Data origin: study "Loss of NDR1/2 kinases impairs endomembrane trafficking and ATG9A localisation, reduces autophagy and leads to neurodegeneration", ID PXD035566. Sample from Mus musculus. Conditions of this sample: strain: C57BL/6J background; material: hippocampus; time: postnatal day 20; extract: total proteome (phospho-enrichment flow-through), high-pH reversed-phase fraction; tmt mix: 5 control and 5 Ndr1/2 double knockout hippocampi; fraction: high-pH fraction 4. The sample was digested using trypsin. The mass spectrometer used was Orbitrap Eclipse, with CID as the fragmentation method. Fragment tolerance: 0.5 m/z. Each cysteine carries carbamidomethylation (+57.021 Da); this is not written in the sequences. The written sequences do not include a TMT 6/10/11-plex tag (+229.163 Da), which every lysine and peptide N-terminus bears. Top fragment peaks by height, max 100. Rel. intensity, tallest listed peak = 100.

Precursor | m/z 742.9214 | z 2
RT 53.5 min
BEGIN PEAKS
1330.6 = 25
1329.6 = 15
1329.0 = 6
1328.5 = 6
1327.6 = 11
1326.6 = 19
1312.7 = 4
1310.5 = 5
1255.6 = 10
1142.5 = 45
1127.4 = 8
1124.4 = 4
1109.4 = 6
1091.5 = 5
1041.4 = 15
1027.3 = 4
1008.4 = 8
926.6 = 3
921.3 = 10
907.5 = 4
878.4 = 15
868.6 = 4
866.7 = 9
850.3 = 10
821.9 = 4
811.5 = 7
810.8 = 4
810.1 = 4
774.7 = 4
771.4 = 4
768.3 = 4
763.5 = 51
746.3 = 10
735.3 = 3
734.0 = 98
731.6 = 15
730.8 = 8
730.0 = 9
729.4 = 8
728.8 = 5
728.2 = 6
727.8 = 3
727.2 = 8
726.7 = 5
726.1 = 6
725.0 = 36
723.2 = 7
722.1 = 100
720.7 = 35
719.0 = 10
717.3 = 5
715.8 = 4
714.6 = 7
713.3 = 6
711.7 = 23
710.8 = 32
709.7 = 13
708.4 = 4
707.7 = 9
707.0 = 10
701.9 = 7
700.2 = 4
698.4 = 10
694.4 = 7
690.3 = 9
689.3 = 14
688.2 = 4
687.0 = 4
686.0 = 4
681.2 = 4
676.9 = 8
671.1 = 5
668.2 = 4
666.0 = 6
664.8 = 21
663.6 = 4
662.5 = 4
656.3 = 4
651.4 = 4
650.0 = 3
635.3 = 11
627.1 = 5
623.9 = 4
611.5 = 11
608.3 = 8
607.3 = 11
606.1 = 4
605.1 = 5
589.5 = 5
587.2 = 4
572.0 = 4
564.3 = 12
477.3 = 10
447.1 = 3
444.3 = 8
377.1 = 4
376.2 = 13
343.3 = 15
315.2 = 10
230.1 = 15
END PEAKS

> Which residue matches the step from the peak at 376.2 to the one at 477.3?
The gap comes to 101.1. The residue that fits is threonine (T), residue mass 101.0.

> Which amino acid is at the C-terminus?
Lysine (K).

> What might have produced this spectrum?
ITYDQASTK 0.99

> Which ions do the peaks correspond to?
[(315.2, "a1"), (343.3, "b1"), (376.2, "y1"), (377.1, "y1 iso1"), (444.3, "b2"), (477.3, "y2"), (564.3, "y3"), (607.3, "b3"), (635.3, "y4"), (734.0, "prec-H2O^2+"), (746.3, "y5-NH3"), (763.5, "y5"), (850.3, "b5"), (878.4, "y6"), (921.3, "b6"), (1008.4, "b7"), (1041.4, "y7"), (1091.5, "b8-H2O"), (1109.4, "b8"), (1124.4, "y8-H2O"), (1142.5, "y8")]

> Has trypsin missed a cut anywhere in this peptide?
Zero missed sites.